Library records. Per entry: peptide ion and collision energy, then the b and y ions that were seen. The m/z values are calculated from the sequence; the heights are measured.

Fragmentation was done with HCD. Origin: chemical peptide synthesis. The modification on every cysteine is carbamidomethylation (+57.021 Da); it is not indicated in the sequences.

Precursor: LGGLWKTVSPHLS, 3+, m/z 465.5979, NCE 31
```
m/z=110.0706; h=879; ion=immonium H
m/z=171.1128; h=549; ion=b2
m/z=219.1339; h=210; ion=y2
m/z=228.1343; h=490; ion=b3
m/z=341.2183; h=50; ion=b4
m/z=356.1928; h=649; ion=y3
m/z=434.7480; h=90; ion=y8(2+)
m/z=453.2456; h=769; ion=y4
m/z=520.3004; h=130; ion=b10(2+)
m/z=527.2977; h=110; ion=b5
m/z=527.7877; h=240; ion=y9(2+)
m/z=540.2776; h=480; ion=y5
m/z=588.8298; h=350; ion=b11(2+)
m/z=612.8404; h=230; ion=y11(2+)
m/z=639.3461; h=240; ion=y6
m/z=641.3511; h=999; ion=y12(2+)
m/z=740.3937; h=759; ion=y7
m/z=756.4403; h=140; ion=b7
m/z=868.4887; h=440; ion=y8
m/z=942.5407; h=70; ion=b9
m/z=1054.5680; h=130; ion=y9
```

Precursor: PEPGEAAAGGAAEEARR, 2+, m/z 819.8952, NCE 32
```
m/z=175.1190; h=80; ion=y1
m/z=227.1026; h=50; ion=b2
m/z=402.2572; h=30; ion=y3
m/z=510.2195; h=20; ion=b5
m/z=531.2997; h=20; ion=y4
m/z=565.2891; h=60; ion=y12(2+)
m/z=581.2566; h=10; ion=b6
m/z=706.8475; h=999; ion=y15(2+)
m/z=771.3688; h=40; ion=y16(2+)
m/z=916.4595; h=20; ion=y9
m/z=987.4966; h=20; ion=y10
m/z=1058.5337; h=10; ion=y11
m/z=1129.5708; h=20; ion=y12
m/z=1412.6876; h=10; ion=y15
m/z=1464.6714; h=20; ion=b16
```

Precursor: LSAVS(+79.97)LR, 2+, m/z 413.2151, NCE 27
```
m/z=175.1190; h=170; ion=y1
m/z=201.1234; h=599; ion=b2
m/z=272.1605; h=40; ion=b3
m/z=277.6385; h=30; ion=y4(2+)
m/z=288.2030; h=310; ion=y2
m/z=313.1571; h=70; ion=y5(2+)
m/z=356.6731; h=50; ion=y6(2+)
m/z=455.2014; h=230; ion=y3
m/z=554.2698; h=110; ion=y4
m/z=625.3069; h=609; ion=y5
m/z=712.3389; h=999; ion=y6
```

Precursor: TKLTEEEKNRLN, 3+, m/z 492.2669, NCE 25
```
m/z=230.1499; h=140; ion=b2
m/z=322.6956; h=10; ion=y5(2+)
m/z=343.2340; h=30; ion=b3
m/z=387.2169; h=80; ion=y6(2+)
m/z=451.7382; h=30; ion=y7(2+)
m/z=516.2889; h=50; ion=y4
m/z=566.7833; h=200; ion=y9(2+)
m/z=573.3243; h=10; ion=b5
m/z=615.3279; h=40; ion=b10(2+)
m/z=623.3253; h=999; ion=y10(2+)
m/z=644.3839; h=20; ion=y5
m/z=687.3728; h=50; ion=y11(2+)
m/z=702.3668; h=20; ion=b6
```

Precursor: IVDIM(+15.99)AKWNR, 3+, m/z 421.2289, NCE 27
```
m/z=175.1190; h=120; ion=y1
m/z=213.1598; h=100; ion=b2
m/z=289.1619; h=40; ion=y2
m/z=328.1867; h=40; ion=b3
m/z=337.6903; h=10; ion=y5(2+)
m/z=411.2080; h=250; ion=y6(2+)
m/z=467.7500; h=350; ion=y7(2+)
m/z=475.2412; h=200; ion=y3
m/z=525.2635; h=999; ion=y8(2+)
m/z=574.7977; h=719; ion=y9(2+)
m/z=603.3362; h=110; ion=y4
m/z=674.3733; h=210; ion=y5
m/z=821.4087; h=90; ion=y6
m/z=934.4927; h=10; ion=y7
```

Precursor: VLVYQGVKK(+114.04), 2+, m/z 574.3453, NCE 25
```
m/z=213.1598; h=839; ion=b2
m/z=261.1557; h=100; ion=y1
m/z=312.2282; h=370; ion=b3
m/z=337.2032; h=30; ion=y5(2+)
m/z=389.2507; h=130; ion=y2
m/z=418.7349; h=100; ion=y6(2+)
m/z=468.2691; h=290; ion=y7(2+)
m/z=475.2915; h=70; ion=b4
m/z=488.3191; h=50; ion=y3
m/z=524.8111; h=110; ion=y8(2+)
m/z=545.3406; h=460; ion=y4
m/z=603.3501; h=70; ion=b5
m/z=660.3715; h=30; ion=b6
m/z=673.3992; h=310; ion=y5
m/z=759.4399; h=40; ion=b7
m/z=836.4625; h=999; ion=y6
m/z=887.5349; h=20; ion=b8
m/z=935.5309; h=739; ion=y7
m/z=1048.6150; h=60; ion=y8
```

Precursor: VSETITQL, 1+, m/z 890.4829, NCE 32
```
m/z=187.1077; h=354; ion=b2
m/z=260.1605; h=290; ion=y2
m/z=316.1503; h=210; ion=b3
m/z=361.2082; h=596; ion=y3
m/z=417.1980; h=999; ion=b4
m/z=530.2820; h=322; ion=b5
m/z=631.3297; h=129; ion=b6
m/z=759.3883; h=113; ion=b7
```

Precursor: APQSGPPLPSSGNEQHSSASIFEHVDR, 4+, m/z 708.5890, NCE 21
```
m/z=441.2092; h=250; ion=b5
m/z=695.3191; h=999; ion=y19(3+)
m/z=748.3988; h=375; ion=b8
m/z=797.7156; h=874; ion=y22(3+)
m/z=816.7228; h=250; ion=y23(3+)
m/z=845.7335; h=250; ion=y24(3+)
m/z=1042.4750; h=375; ion=y19(2+)
```

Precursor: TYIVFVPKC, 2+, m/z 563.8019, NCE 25
```
m/z=179.0485; h=40; ion=y1
m/z=265.1183; h=979; ion=b2
m/z=307.1435; h=30; ion=y2
m/z=375.2044; h=40; ion=y6(2+)
m/z=378.2024; h=599; ion=b3
m/z=404.1962; h=999; ion=y3
m/z=431.7464; h=40; ion=y7(2+)
m/z=477.2708; h=170; ion=b4
m/z=503.2646; h=260; ion=y4
m/z=513.2781; h=40; ion=y8(2+)
m/z=624.3392; h=110; ion=b5
m/z=650.3331; h=829; ion=y5
m/z=749.4014; h=799; ion=y6
m/z=862.4855; h=639; ion=y7
```

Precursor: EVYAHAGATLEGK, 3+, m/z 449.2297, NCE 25
```
m/z=147.1128; h=20; ion=y1
m/z=204.1343; h=170; ion=y2
m/z=223.6341; h=30; ion=y4(2+)
m/z=229.1183; h=30; ion=b2
m/z=274.1579; h=60; ion=y5(2+)
m/z=333.1768; h=120; ion=y3
m/z=442.2352; h=490; ion=y9(2+)
m/z=446.2609; h=160; ion=y4
m/z=477.7538; h=539; ion=y10(2+)
m/z=547.3086; h=110; ion=y5
m/z=559.2855; h=999; ion=y11(2+)
m/z=608.8196; h=40; ion=y12(2+)
m/z=618.3457; h=30; ion=y6
m/z=675.3672; h=120; ion=y7
m/z=746.4043; h=150; ion=y8
m/z=883.4632; h=10; ion=y9
```

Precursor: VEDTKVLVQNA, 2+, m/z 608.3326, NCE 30
```
m/z=204.0979; h=689; ion=y2
m/z=229.1183; h=999; ion=b2
m/z=332.1565; h=400; ion=y3
m/z=344.1452; h=190; ion=b3
m/z=431.2249; h=100; ion=y4
m/z=442.7580; h=70; ion=b8(2+)
m/z=445.1929; h=220; ion=b4
m/z=563.8088; h=130; ion=b10(2+)
m/z=573.2878; h=240; ion=b5
m/z=672.3563; h=430; ion=b6
m/z=785.4404; h=649; ion=b7
m/z=872.5200; h=100; ion=y8
m/z=884.5088; h=619; ion=b8
m/z=987.5469; h=470; ion=y9
m/z=1012.5673; h=380; ion=b9
m/z=1116.5895; h=140; ion=y10
```